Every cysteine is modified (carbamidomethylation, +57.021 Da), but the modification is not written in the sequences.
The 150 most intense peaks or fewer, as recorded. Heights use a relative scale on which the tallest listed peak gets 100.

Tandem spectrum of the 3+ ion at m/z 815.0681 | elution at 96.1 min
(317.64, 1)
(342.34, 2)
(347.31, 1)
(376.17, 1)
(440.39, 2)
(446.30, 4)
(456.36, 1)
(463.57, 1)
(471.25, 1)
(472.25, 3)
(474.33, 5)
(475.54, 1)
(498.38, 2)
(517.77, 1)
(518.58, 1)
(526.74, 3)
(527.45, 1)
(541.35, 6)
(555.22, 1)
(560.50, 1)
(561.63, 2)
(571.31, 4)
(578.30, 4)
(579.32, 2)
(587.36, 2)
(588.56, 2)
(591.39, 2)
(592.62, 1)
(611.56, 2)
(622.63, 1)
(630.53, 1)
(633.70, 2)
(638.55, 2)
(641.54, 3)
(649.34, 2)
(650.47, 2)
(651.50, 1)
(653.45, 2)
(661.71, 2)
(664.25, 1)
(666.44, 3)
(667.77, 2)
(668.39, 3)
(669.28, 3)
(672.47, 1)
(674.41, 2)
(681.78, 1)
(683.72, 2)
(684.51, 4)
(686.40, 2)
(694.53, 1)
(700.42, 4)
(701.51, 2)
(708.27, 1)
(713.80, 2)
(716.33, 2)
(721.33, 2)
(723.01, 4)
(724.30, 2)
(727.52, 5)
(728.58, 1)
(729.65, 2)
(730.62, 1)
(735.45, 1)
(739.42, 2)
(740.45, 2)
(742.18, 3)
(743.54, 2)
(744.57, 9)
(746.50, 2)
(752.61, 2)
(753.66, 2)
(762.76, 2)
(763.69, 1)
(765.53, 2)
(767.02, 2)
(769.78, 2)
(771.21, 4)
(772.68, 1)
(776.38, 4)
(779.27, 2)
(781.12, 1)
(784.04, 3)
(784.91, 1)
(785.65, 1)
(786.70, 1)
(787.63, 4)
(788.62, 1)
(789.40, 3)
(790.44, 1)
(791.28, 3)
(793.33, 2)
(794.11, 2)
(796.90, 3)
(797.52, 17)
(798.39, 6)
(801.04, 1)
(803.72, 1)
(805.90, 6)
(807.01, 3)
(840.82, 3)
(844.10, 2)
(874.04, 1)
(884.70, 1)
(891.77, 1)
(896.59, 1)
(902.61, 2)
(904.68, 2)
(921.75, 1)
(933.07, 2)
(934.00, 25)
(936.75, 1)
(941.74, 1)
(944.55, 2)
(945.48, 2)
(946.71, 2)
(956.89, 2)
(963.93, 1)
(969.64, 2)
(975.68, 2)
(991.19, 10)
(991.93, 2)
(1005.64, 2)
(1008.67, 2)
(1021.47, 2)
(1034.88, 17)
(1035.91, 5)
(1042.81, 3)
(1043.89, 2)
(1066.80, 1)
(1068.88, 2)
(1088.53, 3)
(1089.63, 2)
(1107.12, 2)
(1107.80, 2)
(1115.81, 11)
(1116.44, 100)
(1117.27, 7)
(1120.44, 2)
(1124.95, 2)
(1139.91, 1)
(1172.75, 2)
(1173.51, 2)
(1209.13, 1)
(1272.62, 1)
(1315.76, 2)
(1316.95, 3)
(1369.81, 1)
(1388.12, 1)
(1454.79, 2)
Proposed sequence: VIYSDPAFGEFLDKLDDEEIK
Match confidence: strong
Elemental formula: C112H167N23O38
Calculated monoisotopic mass: 2442.1842 Da
Precursor error: -0.7 ppm
Cleavages seen: 5 of 20
Protein: DNA-directed RNA polymerase subunit beta (rpoB, Q1D7U3)
Organism: Myxococcus xanthus
Neutral mass: 2442.182 Da
Annotated peaks: 578.30 is b5; 579.32 is b5+i; 744.57 is y19^3; 746.50 is b7; 991.19 is y17^2; 1034.88 is y18^2; 1116.44 is y19^2

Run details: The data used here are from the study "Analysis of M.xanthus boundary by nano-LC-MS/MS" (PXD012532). The sample originates from Myxococcus xanthus DK 1622. Sample details: strain: DK1622; material: colony cells from interaction zone; medium: CTT agar (1.5%); pairing: wild type with wild type (non-boundary); genotype: wild type. Protease used: trypsin. Precursors were fragmented using CID; instrument: LTQ Orbitrap Velos. Fragment tolerance: 0.5 m/z.